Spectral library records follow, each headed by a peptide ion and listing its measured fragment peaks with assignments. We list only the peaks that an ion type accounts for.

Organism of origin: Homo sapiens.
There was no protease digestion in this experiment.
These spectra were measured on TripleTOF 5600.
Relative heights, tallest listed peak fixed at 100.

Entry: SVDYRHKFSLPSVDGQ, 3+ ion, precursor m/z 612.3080
130.051 46.0 (y1-NH3);
136.076 30.6 (imm Y);
147.076 45.8 (y1);
159.117 40.5 (a2);
187.111 15.3 (b2);
204.097 37.4 (y2);
399.188 37.8 (internal PSVD);
584.275 20.7 (y6-H2O);
602.284 19.3 (y6);
606.302 25.7 (p-H2O^3);
617.321 30.0 (b10^2);
621.302 25.0 (b5);
758.352 48.4 (b6);
1233.647 56.7 (b10);
1399.710 21.1 (b12-H2O);
1417.711 40.5 (b12);
1498.781 29.6 (b13-H2O);
1516.762 31.0 (y13-NH3);
1516.802 100.0 (b13);
1631.802 64.2 (y14-NH3);
1631.832 47.3 (b14);
1688.828 81.8 (b15)
ID confidence: 99%

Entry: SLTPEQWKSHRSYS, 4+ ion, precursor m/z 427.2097
173.130 36.6 (a2);
201.125 21.3 (b2);
399.235 54.1 (b4);
422.964 12.4 (p-NH3^4);
649.309 11.4 (y5);
736.348 20.3 (y6);
864.426 7.4 (y7);
1050.509 9.5 (y8);
1160.549 7.6 (y9-H2O);
1178.565 9.8 (y9);
1289.592 7.5 (y10-H2O);
1307.613 17.5 (y10);
1404.670 66.4 (y11);
1505.723 100.0 (y12)
ID confidence: 99%

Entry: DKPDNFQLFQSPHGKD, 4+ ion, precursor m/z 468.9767
110.073 9.0 (imm H);
120.081 100.0 (imm F);
195.090 9.4 (internal HG);
226.120 18.7 (b2-H2O);
233.163 25.1 (internal LF-CO);
235.116 12.7 (internal PH);
244.126 8.2 (b2);
261.162 9.7 (internal LF);
276.137 22.7 (internal FQ);
319.160 15.4 (y3);
327.131 27.8 (internal PDN);
359.168 9.4 (b6^2);
456.214 20.4 (b4);
456.224 23.3 (y4);
553.227 32.6 (b5-NH3);
553.276 18.6 (y5);
570.261 52.1 (b5);
570.282 28.5 (y10-NH3^2);
640.302 16.4 (y6);
689.327 14.3 (a6);
700.287 8.2 (b6-NH3);
717.321 23.2 (b6);
750.349 18.1 (y7-H2O);
751.329 13.0 (y7-NH3);
768.371 10.3 (y7);
828.360 10.8 (b7-NH3);
845.382 14.9 (b7);
915.437 65.4 (y8);
1028.517 75.3 (y9);
1138.578 11.5 (y10-H2O)
ID confidence: 98%

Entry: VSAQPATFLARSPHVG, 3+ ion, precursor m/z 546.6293
101.071 5.2 (imm Q);
159.112 7.0 (a2);
169.097 11.8 (b2-H2O);
187.105 6.9 (b2);
240.134 11.2 (b3-H2O);
270.147 7.2 (internal PAT);
287.134 6.5 (internal SAQ);
386.199 9.8 (b4);
409.219 3.9 (y4);
652.355 3.9 (y6);
723.389 6.6 (y7);
761.410 4.0 (y15-NH3^2);
836.468 10.5 (y8);
983.543 5.9 (y9);
1084.600 17.1 (y10);
1155.628 5.4 (y11);
1252.687 100.0 (y12);
1362.743 5.5 (y13-H2O);
1363.695 8.9 (y13-NH3);
1380.754 7.0 (y13);
1451.782 26.1 (y14);
1538.802 21.3 (y15);
1637.890 80.1 (p)
ID confidence: 99%